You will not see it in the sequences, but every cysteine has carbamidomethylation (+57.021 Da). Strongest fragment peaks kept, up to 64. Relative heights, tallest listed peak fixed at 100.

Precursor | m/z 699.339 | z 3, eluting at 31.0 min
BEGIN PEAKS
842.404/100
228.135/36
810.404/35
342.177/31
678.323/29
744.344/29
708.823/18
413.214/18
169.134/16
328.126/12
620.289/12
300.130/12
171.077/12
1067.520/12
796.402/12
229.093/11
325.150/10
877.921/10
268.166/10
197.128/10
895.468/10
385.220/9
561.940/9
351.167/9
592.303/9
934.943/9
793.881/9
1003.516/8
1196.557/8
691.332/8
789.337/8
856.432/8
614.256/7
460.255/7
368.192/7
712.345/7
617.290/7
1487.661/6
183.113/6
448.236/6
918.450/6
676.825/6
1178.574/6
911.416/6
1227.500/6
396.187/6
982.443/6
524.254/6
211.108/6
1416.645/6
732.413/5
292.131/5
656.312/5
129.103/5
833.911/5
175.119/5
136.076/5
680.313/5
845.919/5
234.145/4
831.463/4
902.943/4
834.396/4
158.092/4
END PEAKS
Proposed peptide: LNNAPVAGYEGDVGSKTTM[+15.9949]R (prob. 0.99)
PTMs: oxidation on M19 | Elemental formula: C87H142N26O32S | Matched intensity: 72% | Taxon: Homo sapiens
Fragment ions:
136.08 imm(Y)
158.09 y1-NH3+
169.13 PV-CO internal
175.12 y1+
197.13 PV internal
211.11 b2-NH3+
228.14 b2+
229.09 NN internal
268.17 APV internal
292.13 AGY internal
300.13 NNA internal
325.15 b3-NH3+
342.18 b3+
385.22 a4+
396.19 b4-NH3+
413.21 b4+
448.24 y8++
524.25 y4+
592.30 b6-NH3+
617.29 PVAGYE internal
676.83 y13-CH4SO++
680.31 y12++
708.82 y13++
712.35 y14-CH4SO++
744.34 y14++
793.88 y15++
796.40 y7+
810.40 y16-CH4SO++
831.46 y8-CH4SO+
842.40 y16++
845.92 y17-CH4SO++
877.92 y17++
895.47 y8+
902.94 y18-CH4SO++
934.94 y18++
1003.52 y10-CH4SO+
1067.52 y10+
1196.56 y11+
1416.65 y13+

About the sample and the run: The analysed material came from Homo sapiens. Cleaved with trypsin. The method of fragmentation was HCD.